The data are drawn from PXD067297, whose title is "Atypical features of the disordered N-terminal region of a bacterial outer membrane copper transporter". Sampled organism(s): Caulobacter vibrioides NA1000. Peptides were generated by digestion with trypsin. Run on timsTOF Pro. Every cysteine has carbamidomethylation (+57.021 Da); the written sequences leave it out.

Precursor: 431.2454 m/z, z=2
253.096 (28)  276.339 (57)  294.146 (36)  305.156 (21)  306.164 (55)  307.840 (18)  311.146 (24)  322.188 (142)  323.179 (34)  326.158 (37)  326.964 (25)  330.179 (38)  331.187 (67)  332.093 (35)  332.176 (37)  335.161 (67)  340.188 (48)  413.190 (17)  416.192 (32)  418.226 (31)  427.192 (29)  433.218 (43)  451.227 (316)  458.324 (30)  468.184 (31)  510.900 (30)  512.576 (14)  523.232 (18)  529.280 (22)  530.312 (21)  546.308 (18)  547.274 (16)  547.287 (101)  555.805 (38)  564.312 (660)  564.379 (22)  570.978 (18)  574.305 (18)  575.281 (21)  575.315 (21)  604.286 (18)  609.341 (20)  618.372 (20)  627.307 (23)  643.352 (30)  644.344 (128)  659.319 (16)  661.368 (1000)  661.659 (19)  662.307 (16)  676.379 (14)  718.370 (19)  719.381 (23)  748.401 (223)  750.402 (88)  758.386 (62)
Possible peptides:
* LSPLEFR [confident, 99%]
Modified residues: none
Molecular formula: C40H64N10O11
Calculated mass: 860.4756 Da
Precursor error: +0.7 ppm
Share of listed intensity explained: 69%
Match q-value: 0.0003
Measured neutral mass: 860.476 Da
Peak labels: 322.188 y2, 451.227 y3, 564.312 y4, 661.368 y5, 331.187 y5++, 748.401 y6, 305.156 y2-NH3, 433.218 y3-H2O, 546.308 y4-H2O, 547.287 y4-NH3, 643.352 y5-H2O, 644.344 y5-NH3, 340.188 int PLE